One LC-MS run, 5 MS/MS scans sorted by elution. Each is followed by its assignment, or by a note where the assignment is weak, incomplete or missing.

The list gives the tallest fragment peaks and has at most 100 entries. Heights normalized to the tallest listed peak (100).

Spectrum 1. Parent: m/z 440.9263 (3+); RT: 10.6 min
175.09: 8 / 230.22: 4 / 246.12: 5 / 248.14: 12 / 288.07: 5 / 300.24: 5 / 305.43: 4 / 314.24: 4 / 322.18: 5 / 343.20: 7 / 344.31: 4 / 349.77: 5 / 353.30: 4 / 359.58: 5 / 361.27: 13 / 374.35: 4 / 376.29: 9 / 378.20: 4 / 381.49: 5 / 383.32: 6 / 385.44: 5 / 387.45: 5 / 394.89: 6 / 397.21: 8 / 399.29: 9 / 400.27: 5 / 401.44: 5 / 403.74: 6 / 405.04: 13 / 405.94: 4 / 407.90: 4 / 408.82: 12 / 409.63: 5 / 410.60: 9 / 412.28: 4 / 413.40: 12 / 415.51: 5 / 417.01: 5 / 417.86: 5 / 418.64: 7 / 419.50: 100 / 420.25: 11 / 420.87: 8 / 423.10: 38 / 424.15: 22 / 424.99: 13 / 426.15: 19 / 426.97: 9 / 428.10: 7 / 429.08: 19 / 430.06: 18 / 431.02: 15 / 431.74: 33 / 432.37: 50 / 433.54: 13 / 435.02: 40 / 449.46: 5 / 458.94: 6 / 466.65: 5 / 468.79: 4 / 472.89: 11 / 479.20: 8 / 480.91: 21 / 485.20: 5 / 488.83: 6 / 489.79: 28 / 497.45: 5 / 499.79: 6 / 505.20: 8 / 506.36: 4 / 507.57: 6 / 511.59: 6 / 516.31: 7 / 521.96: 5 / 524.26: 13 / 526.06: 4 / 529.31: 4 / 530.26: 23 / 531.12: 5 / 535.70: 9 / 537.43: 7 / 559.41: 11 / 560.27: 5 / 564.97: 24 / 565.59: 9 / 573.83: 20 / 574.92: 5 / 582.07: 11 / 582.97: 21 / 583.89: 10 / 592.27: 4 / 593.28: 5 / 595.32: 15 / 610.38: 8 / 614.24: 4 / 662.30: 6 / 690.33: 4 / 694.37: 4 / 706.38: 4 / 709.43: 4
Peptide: (tmt)-RPGSVAYVSR
Certainty: confident
Precursor mass error: +4.4 ppm
Intensity explained: 28%
Cleavages seen: 7 of 9
What each peak is:
- y1, 175.09
- y3, 361.27
- b6++, 399.29
- y8++, 419.50
- p-H2O+++, 435.02
- b7++, 480.91
- y4, 524.26
- b8++, 530.26
- b9-H2O++, 564.97
- b9++, 573.83
- y5, 595.32
- b4-NH3, 610.38
- y6, 694.37

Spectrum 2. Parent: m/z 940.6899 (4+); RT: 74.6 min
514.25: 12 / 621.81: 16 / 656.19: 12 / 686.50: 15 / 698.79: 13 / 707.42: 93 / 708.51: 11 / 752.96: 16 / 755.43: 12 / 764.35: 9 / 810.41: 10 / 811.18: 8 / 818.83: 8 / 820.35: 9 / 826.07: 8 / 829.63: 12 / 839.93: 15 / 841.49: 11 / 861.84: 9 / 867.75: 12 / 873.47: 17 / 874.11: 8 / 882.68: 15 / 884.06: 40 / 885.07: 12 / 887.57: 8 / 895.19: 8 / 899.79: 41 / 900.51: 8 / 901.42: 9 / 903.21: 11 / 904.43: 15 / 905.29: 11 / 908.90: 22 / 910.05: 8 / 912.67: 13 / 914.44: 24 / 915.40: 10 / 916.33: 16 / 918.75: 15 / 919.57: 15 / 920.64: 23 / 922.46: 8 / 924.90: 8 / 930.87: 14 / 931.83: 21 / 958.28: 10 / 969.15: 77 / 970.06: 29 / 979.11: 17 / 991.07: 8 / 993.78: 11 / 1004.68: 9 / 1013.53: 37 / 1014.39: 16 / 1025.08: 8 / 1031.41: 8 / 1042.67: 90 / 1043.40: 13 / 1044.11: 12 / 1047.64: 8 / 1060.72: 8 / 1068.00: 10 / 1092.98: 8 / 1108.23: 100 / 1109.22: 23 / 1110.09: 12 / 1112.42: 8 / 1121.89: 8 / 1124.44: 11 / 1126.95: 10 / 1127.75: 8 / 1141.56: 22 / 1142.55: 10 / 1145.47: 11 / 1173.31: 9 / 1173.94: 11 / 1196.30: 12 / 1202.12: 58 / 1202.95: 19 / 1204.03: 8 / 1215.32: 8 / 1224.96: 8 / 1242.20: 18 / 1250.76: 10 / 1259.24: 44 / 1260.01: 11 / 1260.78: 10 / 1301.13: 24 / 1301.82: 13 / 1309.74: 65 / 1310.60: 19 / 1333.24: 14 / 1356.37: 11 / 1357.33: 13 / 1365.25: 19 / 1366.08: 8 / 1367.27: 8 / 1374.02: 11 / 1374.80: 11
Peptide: (tmt)-QGVATC(nem)VQTNGMMFGIFDGHGGHAC(nem)AQAVSER as its M+1 isotope
Certainty: confident
Intensity explained: 42%
Cleavages seen: 13 of 31
What each peak is:
- b3, 514.25
- b11++, 707.42
- y16++, 884.06
- b6, 914.44
- b6 13C, 915.40
- y18++, 969.15
- b7, 1013.53
- b7 13C, 1014.39
- y27+++, 1025.08
- y19++, 1042.67
- y20++, 1108.23
- b8, 1141.56
- b8 13C, 1142.55
- y22++, 1202.12
- b20++, 1224.96
- y23++, 1259.24
- y24++, 1309.74
- y12, 1310.60

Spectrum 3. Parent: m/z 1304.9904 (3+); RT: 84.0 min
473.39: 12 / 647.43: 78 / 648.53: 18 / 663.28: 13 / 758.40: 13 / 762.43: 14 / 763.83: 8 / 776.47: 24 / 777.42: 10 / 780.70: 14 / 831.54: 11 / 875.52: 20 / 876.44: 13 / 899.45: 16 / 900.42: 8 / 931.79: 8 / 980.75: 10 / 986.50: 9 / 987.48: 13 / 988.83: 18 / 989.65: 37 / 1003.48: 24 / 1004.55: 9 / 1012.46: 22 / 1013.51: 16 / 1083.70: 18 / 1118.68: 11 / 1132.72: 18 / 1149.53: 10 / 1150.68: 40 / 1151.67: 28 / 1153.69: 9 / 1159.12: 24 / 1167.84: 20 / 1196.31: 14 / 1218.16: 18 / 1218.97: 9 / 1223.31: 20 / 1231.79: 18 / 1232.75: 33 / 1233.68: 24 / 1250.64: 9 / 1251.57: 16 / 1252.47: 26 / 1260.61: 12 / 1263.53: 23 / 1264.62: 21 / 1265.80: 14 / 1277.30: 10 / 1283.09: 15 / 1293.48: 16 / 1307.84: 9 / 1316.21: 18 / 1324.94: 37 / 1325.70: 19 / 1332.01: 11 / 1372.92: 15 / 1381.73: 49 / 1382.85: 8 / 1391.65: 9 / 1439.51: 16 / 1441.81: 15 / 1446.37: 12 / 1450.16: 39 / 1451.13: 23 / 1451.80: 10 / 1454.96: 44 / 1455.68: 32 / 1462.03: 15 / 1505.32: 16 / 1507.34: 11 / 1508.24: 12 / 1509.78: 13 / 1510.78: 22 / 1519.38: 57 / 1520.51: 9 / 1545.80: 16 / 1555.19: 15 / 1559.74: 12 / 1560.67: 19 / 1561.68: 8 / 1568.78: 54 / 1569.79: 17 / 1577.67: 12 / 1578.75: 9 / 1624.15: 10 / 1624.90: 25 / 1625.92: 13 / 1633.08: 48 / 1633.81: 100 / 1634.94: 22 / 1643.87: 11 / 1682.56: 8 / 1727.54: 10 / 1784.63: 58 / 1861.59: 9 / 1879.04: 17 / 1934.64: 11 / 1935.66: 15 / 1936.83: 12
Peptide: (tmt)-DNGFVHIHTPVLTSN(deam)DC(nem)EGAGELFQVEPSSK(tmt) as its M+1 isotope
Certainty: leaning
What each peak is:
- y4, 647.43
- y4 13C, 648.53
- b4, 663.28
- y5-H2O, 758.40
- b5, 762.43
- y5, 776.47
- y5 13C, 777.42
- b12++, 780.70
- y6, 875.52
- y6 13C, 876.44
- b6, 899.45
- b6 13C, 900.42
- b16-H2O++, 980.75
- b16++, 989.65
- y7, 1003.48
- y7 13C, 1004.55
- b7, 1012.46
- b7 13C, 1013.51
- y8-H2O or b8-NH3, 1132.72
- b8, 1149.53
- y8, 1150.68
- y8 13C, 1151.67
- b20-H2O++, 1223.31
- b9, 1250.64
- b21++, 1260.61
- y21++, 1283.09
- b22++, 1324.94
- y22++, 1332.01
- b23++, 1381.73
- b24-H2O++, 1446.37
- b24++, 1454.96
- y25++, 1507.34
- b25++, 1519.38
- b26++, 1568.78
- b27++, 1633.08
- b13-NH3, 1643.87
- y29++, 1727.54
- y30++, 1784.63

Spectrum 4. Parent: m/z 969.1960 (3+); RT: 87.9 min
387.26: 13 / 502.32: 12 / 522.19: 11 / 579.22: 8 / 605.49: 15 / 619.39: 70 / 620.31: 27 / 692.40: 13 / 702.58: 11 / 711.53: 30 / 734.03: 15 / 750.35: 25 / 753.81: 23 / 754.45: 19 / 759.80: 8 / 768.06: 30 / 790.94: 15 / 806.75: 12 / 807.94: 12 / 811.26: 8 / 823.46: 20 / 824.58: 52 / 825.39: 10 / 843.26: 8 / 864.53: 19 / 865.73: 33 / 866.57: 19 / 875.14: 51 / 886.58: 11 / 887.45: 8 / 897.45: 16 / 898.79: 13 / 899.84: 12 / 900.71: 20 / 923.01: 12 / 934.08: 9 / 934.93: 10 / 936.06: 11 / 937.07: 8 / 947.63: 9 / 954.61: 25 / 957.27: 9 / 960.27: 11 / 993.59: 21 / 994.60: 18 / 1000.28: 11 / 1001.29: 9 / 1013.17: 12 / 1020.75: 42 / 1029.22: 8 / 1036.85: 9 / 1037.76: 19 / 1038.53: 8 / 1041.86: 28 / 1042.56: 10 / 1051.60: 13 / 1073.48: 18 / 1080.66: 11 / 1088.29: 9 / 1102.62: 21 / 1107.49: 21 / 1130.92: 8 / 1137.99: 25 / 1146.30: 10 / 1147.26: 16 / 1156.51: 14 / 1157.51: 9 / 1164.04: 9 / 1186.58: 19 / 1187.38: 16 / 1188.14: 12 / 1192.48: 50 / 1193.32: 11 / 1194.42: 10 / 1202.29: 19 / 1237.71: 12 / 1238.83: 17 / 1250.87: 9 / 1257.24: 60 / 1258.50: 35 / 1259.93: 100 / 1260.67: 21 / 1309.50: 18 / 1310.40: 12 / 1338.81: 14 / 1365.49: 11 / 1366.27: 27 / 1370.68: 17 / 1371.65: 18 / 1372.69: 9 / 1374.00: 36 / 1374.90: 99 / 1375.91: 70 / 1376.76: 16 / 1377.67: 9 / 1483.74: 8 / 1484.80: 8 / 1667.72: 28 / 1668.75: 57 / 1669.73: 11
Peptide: (tmt)-YEGLMGK(tmt)PSILTYQ(deam)YAEDVIR
Certainty: tentative
Runners-up: (tmt)-YEGLMGK(tmt)PSILTYQYAEDVIR as its M+1 isotope [tentative]
What each peak is for the leading candidate:
- y3, 387.26
- y4, 502.32
- b2, 522.19
- b3, 579.22
- b7++, 619.39
- b4, 692.40
- b9++, 711.53
- b10++, 768.06
- b5, 823.46
- b11++, 824.58
- b12++, 875.14
- b13-H2O++, 947.63
- b14++, 1020.75
- y16++, 1041.86
- b15++, 1102.62
- y17++, 1107.49
- b16++, 1137.99
- y18++, 1164.04
- y19++, 1192.48
- b7, 1237.71
- y20++, 1257.24
- y10, 1258.50
- b18++, 1259.93
- b20++, 1366.27
- y11, 1371.65
- y11 13C, 1372.69
- y12, 1484.80
- y14, 1668.75
- y14 13C, 1669.73

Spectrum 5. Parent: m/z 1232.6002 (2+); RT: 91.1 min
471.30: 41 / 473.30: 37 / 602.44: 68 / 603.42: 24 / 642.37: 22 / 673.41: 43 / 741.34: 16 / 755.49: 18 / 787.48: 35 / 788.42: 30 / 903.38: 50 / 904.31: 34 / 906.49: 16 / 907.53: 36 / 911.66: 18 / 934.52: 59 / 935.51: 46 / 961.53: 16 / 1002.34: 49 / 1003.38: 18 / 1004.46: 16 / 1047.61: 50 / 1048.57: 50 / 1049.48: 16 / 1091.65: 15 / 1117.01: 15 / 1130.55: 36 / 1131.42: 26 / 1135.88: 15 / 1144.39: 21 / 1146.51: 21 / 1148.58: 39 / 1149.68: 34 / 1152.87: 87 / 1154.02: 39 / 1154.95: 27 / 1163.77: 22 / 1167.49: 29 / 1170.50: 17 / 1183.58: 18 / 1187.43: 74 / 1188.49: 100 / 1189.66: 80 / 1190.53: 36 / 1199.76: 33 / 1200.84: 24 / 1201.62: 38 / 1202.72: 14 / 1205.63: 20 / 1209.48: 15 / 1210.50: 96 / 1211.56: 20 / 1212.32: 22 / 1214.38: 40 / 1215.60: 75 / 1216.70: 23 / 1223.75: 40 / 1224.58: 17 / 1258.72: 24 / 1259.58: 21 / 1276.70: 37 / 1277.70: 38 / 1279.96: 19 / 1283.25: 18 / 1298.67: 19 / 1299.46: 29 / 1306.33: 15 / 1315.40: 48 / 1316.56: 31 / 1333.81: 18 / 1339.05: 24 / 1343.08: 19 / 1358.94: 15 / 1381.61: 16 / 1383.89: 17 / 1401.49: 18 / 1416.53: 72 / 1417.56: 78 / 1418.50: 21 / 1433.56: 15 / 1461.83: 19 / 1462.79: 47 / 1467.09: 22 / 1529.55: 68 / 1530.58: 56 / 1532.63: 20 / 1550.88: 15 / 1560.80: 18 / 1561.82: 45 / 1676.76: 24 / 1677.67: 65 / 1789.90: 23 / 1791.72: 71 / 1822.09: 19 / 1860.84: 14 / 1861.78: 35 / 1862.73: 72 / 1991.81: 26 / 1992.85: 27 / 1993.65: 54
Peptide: (tmt)-GALMANFLTQGQVC(nem)C(nem)NGTR as its M+1 isotope
Certainty: tentative
Runners-up: (tmt)-GALMANFLTQGQVC(nem)C(nem)N(deam)GTR [doubtful]; (tmt)-GALMANFLTQGQ(deam)VC(nem)C(nem)NGTR [doubtful]
What each peak is for the leading candidate:
- b3, 471.30
- b4, 602.44
- b4 13C, 603.42
- b5, 673.41
- b6, 787.48
- y6, 903.38
- y6 13C, 904.31
- a7, 906.49
- b7, 934.52
- y7, 1002.34
- y7 13C, 1003.38
- b8, 1047.61
- y8 or b9-H2O, 1130.55
- b9, 1148.58
- b9 13C, 1149.68
- y9, 1187.43
- b10-H2O, 1258.72
- b10-H2O 13C, 1259.58
- b10, 1276.70
- y10, 1315.40
- y10 13C, 1316.56
- b11, 1333.81
- y11, 1416.53
- y11 13C, 1417.56
- b12, 1461.83
- y12, 1529.55
- y12 13C, 1530.58
- b13, 1560.80
- y13, 1676.76
- y15, 1861.78
- y16, 1992.85

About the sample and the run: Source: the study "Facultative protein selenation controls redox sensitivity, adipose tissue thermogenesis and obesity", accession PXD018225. Species of origin: Mus musculus. The proteins had been digested by trypsin. The spectra come from LTQ Orbitrap Velos, and fragmentation was by CID. Fragment m/z values are accurate only to about 0.5.